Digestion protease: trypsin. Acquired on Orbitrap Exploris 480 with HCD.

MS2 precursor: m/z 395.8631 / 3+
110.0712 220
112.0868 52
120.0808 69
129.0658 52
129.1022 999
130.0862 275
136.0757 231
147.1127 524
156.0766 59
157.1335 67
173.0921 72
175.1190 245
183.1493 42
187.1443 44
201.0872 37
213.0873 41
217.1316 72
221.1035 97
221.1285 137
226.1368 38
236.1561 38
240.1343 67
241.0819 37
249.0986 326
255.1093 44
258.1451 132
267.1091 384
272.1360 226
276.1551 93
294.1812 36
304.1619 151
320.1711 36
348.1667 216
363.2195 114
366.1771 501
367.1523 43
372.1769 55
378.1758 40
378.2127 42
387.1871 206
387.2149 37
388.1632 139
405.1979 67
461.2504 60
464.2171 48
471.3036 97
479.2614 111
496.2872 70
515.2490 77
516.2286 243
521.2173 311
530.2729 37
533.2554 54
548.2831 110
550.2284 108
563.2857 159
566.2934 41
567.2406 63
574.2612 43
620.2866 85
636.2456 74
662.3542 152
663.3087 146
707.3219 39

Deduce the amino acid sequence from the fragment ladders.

Given a precursor m/z of 395.8631 and a charge of 3+, the neutral mass equals 1184.567 Da.

The y series is read from the C-terminus and starts from water plus a proton (19.018):
y1 147.1127: +128.0949 = K
y2 276.1551: +129.0424 = E
y3 405.1979: +129.0428 = E
y4 533.2554: +128.0575 = Q
y5 620.2866: +87.0312 = S
y6 707.3219: +87.0353 = S
The gap from the last y ion to the whole peptide (MH+) is 478.25, which corresponds to an open gap

Series: b; read from: N-terminus; start: a proton (1.007):
b2 267.1091: +266.1018 = a gap (could be E + H, in either order)
b3 366.1771: +99.0680 = V
b4 479.2614: +113.0843 = L/I
b5 566.2934: +87.0320 = S

So far the sequence reads [gap 266.1018]VLSSQEEK, with masses in place of the unread parts. Each L may be isoleucine.

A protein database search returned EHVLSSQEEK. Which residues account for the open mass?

266.1018 = EH (calculated 266.102)
Peptide mass: 1184.567 Da (calculated).

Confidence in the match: firm, 99%
Assigned peaks:
y1: 147.1127
y2: 276.1551
y3: 405.1979
y4: 533.2554
y5: 620.2866
y6: 707.3219
b2: 267.1091
b3: 366.1771
b4: 479.2614
b4++: 240.1343
b5: 566.2934
y1-H2O: 129.1022
y1-NH3: 130.0862
y2-H2O: 258.1451
y3-H2O: 387.1871
y4-H2O: 515.2490
y4-NH3: 516.2286
b2-H2O: 249.0986
b3-H2O: 348.1667
b4-H2O: 461.2504
b5-H2O: 548.2831
immonium H: 110.0712